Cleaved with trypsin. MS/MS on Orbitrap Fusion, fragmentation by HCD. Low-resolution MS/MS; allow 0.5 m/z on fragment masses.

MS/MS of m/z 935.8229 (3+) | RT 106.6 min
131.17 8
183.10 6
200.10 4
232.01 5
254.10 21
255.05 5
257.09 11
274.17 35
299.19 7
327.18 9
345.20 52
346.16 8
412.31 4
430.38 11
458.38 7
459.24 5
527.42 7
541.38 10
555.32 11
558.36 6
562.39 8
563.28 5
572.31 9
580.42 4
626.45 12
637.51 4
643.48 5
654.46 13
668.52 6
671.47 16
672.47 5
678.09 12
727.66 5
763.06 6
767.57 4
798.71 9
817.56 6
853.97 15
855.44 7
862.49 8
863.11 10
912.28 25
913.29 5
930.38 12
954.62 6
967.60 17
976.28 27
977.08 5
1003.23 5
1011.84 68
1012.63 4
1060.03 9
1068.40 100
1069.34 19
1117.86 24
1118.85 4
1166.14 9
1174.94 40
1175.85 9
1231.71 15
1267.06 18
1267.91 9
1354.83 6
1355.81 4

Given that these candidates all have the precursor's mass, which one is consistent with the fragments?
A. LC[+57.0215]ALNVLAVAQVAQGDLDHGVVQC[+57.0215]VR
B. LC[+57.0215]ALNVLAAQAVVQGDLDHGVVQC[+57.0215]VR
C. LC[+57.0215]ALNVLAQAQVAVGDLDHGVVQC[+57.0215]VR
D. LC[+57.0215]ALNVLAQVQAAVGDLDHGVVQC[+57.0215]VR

(D)

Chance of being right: 99%
Explained peaks:
ion	m/z
y4	562.39
y7	817.56
y8	954.62
y12	1354.83
y12^2+	678.09
y13^2+	727.66
y14^2+	763.06
y15^2+	798.71
y16^2+	862.49
y17^2+	912.28
y18^2+	976.28
y19^2+	1011.84
y20^2+	1068.40
y21^2+	1117.86
y22^2+	1174.94
b3	345.20
b4	458.38
b5	572.31
b6	671.47
b8	855.44
b3-H2O	327.18
b5-NH3	555.32
b6-NH3	654.46
a4	430.38
b2-NH3 or y2-NH3	257.09
y2 or b2	274.17
y24^2+ or b24^2+	1267.06
b6 isotope	672.47
y12 isotope	1355.81